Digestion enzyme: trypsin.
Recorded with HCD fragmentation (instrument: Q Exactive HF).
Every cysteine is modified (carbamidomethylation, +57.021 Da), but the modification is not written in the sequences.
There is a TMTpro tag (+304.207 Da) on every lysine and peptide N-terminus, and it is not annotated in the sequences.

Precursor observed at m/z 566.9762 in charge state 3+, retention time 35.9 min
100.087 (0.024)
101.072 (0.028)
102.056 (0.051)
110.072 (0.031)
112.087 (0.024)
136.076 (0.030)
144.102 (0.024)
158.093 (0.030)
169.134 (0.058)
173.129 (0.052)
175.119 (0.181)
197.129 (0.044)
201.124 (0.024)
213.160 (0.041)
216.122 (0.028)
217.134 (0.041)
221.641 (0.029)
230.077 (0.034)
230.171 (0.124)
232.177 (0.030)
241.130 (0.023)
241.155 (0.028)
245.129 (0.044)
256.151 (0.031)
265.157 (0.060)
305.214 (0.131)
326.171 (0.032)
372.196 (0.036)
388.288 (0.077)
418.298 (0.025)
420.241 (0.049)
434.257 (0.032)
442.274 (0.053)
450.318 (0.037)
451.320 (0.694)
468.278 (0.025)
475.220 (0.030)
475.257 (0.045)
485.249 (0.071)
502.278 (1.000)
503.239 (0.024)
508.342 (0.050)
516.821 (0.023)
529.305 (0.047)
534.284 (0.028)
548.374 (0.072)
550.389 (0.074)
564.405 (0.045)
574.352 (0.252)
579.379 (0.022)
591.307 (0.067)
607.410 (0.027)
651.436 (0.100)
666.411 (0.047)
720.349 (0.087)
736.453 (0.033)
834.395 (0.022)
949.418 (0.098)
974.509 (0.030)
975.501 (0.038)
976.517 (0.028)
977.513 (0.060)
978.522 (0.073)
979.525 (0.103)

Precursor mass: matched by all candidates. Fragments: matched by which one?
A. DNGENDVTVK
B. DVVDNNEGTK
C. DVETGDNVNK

A, DNGENDVTVK.

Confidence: firm, 99%
Fragment annotation: 102.056 (imm E) | 305.214 (cleaved tag) | 420.241 (b1) | 451.320 (y1) | 534.284 (b2) | 550.389 (y2) | 591.307 (b3) | 651.436 (y3) | 720.349 (b4) | 834.395 (b5) | 949.418 (b6)